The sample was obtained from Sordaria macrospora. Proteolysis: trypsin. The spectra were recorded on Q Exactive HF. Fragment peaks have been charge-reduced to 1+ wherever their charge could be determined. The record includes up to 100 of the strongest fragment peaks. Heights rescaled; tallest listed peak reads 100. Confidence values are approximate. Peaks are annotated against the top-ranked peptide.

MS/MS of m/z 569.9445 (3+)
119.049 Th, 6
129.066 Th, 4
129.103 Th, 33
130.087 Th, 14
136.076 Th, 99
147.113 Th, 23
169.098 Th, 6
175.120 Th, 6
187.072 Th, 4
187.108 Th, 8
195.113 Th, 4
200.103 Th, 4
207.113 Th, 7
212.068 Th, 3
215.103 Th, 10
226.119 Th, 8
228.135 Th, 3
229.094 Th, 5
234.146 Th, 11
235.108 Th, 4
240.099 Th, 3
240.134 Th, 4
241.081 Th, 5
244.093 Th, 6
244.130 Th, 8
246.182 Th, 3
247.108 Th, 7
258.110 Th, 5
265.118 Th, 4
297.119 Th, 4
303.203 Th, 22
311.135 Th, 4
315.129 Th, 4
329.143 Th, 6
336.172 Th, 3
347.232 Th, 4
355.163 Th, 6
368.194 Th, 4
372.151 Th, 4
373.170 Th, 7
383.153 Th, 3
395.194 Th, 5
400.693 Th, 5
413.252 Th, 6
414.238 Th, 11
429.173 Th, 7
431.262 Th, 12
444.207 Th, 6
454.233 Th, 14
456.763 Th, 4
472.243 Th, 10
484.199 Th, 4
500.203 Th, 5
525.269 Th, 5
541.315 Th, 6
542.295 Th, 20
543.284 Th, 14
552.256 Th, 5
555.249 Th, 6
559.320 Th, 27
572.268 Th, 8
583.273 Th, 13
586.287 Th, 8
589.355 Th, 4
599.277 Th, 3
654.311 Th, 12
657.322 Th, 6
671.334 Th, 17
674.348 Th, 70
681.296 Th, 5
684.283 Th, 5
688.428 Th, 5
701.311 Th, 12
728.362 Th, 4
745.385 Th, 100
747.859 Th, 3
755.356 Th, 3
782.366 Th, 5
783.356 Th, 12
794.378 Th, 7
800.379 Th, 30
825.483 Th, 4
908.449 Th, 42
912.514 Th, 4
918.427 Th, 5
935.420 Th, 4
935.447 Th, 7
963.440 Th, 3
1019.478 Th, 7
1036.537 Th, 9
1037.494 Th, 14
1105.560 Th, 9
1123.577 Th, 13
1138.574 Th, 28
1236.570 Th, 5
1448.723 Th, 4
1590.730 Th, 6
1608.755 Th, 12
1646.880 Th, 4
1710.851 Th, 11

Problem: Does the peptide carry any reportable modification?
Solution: No, none to report.

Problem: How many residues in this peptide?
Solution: Its length is 15 residues.

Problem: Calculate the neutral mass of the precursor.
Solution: Neutral mass: 1706.812 Da; formula: (m/z − 1.00728) × 3.

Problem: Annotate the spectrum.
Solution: y1 at 147.113; y2 at 246.182; y3 at 303.203; y4 at 431.262; y5 at 559.320; y6 at 674.348; y7 at 745.385; y8 at 908.449; y9 at 1037.494; y10^2 at 583.273; y14 at 1608.755; b2 at 215.103; b4 at 472.243; b6 at 671.334; b6^2 at 336.172; b7 at 800.379; b7^2 at 400.693; b8 at 963.440; y1-H2O at 129.103; y1-NH3 at 130.087; y4-H2O at 413.252; y4-NH3 at 414.238; y5-NH3 at 542.295; y6-NH3 at 657.322; y7-NH3 at 728.362; y9-H2O at 1019.478; y14-H2O at 1590.730; b4-H2O at 454.233; b5-H2O at 525.269; b6-NH3 at 654.311; b7-H2O at 782.366; b7-NH3 at 783.356; a2 at 187.108; a8 at 935.447; internal-AD at 187.072; internal-AQ at 200.103; internal-YA-CO at 207.113; internal-YA at 235.108; internal-QE-H2O at 240.099; internal-DQ at 244.093; internal-DK at 244.130; internal-QE at 258.110; internal-ADQ at 315.129; internal-DKE-H2O at 355.163; internal-DQQ at 372.151; internal-DKE at 373.170; internal-DQQG at 429.173; internal-DKEA at 444.207; imm Y at 136.076

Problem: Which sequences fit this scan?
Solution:
  VDKEAQEYADQQGVK 99%

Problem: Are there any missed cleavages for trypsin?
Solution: 1 found, after K3.

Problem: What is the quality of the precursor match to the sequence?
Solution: Using the theoretical m/z of 569.9443, one obtains an error of +0.3 ppm.

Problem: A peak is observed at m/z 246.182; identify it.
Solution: The ion y2 accounts for m/z 246.182: the last 2 residues (VK), charge 1+.